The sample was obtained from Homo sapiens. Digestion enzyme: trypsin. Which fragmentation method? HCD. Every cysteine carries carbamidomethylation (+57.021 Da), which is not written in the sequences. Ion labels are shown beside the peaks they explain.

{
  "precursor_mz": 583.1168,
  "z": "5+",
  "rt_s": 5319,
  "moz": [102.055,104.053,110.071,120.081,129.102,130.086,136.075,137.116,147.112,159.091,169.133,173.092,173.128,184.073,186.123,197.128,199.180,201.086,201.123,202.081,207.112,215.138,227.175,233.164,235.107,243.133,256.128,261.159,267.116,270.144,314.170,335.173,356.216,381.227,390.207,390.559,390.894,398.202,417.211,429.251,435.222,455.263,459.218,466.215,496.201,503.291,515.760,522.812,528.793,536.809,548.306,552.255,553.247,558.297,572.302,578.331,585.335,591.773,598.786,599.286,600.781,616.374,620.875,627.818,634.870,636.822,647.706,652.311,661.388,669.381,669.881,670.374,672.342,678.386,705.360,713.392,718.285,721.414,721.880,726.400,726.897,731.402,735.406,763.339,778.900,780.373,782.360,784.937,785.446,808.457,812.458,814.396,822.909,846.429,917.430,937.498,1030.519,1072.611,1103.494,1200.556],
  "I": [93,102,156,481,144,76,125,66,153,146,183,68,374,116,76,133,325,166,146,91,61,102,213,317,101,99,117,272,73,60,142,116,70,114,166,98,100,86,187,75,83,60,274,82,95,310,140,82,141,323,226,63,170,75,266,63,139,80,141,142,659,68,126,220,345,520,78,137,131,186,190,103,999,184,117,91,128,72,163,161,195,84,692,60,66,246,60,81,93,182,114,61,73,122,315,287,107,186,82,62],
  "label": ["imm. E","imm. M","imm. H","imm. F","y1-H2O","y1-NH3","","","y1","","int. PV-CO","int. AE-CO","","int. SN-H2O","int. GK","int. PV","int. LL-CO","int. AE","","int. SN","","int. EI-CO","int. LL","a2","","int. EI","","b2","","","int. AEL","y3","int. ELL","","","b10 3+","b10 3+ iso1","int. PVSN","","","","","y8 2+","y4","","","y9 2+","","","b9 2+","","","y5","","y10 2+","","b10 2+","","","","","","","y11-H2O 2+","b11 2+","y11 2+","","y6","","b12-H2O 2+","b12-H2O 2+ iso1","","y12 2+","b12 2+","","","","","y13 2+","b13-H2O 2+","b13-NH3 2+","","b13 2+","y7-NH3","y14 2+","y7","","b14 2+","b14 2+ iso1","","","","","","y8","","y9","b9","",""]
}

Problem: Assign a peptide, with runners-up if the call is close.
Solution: FLVGKREEIPVSNVAELLHQVSMGMK
ID confidence: 0.99

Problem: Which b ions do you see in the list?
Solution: b2, b9, b10, b11, b12, b13 and b14.

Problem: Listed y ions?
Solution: y1, y3, y4, y5, y6, y7, y8, y9, y10, y11, y12, y13 and y14.